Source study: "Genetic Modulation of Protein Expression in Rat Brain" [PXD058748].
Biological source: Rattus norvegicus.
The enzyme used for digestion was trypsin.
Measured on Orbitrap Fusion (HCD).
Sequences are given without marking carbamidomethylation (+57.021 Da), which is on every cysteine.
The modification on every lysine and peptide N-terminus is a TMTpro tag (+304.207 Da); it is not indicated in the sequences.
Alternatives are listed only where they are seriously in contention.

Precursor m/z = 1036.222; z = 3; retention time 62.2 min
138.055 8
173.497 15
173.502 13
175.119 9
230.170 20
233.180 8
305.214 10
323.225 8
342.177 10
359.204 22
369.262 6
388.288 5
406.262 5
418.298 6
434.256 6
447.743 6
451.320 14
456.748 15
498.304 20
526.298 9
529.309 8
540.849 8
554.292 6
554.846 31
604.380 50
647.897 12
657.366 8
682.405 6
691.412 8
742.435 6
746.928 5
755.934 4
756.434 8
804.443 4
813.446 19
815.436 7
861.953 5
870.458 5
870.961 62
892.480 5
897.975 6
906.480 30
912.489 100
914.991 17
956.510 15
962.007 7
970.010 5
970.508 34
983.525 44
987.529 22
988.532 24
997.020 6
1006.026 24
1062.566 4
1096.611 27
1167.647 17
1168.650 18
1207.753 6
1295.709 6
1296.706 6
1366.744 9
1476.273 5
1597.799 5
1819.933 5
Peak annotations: {"y1 +R": 175.119, "y3 +PS": 359.204, "y5 +GL": 529.309, "y6 +Q": 657.366, "y8 +GT": 815.436, "y9 +P": 912.489, "y9^2": 456.748, "y10 +A": 983.525, "y11 +L": 1096.611, "y12 +A": 1167.647, "y13 +Q": 1295.709, "y14 +A": 1366.744, "b1^2 +K": 369.262, "b3^2 +EE": 498.304, "b4^2 +L": 554.846, "b5 +V": 1207.753, "b5^2": 604.380, "b6^2 +S": 647.897, "b7^2 +S": 691.412, "b8^2 +E": 755.934, "b9^2 +D": 813.446, "b10^2 +D": 870.961, "b11^2 +A": 906.480, "b12^2 +Q": 970.508, "b13^2 +A": 1006.026, "b14^2 +L": 1062.566, "y3-NH3": 342.177, "y9-H2O^2": 447.743, "b7-H2O^2": 682.405, "b8-H2O^2": 746.928, "b9-H2O^2": 804.443, "b10-H2O^2": 861.953, "b13-H2O^2": 997.020, "int PGTQGL": 554.292, "whole tag": 305.214, "b8^2 13C": 756.434, "y12 13C": 1168.650, "y13 13C": 1296.706}
Peptide candidates:
- KEELVSSEDDAQALAPGTQGLPSR: 99%
Molecular formula: C120[13C]14H222N32[15N]4O47
Calculated monoisotopic mass: 3105.6439 Da
Intensity explained: 73%
Protein: E3 ubiquitin-protein ligase BRE1B (Rnf40, Q8CJB9)
Position in protein: 580-603
Species: Rattus norvegicus
Precursor neutral mass: 3105.644 Da
Order not fixed by the main ion series: G17-T18, G20-L21, P22-S23